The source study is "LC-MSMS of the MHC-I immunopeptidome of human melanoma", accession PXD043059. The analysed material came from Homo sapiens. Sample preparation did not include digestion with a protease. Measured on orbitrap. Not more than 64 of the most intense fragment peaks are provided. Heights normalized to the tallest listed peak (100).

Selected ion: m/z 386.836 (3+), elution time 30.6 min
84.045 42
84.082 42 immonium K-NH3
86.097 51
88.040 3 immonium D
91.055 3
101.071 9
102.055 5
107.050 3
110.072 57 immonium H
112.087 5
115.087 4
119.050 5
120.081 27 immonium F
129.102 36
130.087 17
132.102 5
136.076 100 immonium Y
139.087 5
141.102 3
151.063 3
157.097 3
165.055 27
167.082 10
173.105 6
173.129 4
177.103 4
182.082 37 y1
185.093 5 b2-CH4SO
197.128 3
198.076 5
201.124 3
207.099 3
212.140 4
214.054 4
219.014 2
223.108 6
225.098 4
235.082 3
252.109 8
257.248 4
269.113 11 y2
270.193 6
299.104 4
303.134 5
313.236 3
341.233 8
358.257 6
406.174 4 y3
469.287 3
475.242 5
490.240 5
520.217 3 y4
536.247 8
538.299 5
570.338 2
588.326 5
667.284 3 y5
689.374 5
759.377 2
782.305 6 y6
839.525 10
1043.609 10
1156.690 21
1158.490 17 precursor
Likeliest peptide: TM(+15.99)KDFNHSY
Confidence: near certain
Mods: oxidation on M2; Molecular formula: C50H71N13O17S; Residues whose order the peaks leave open: T1-K3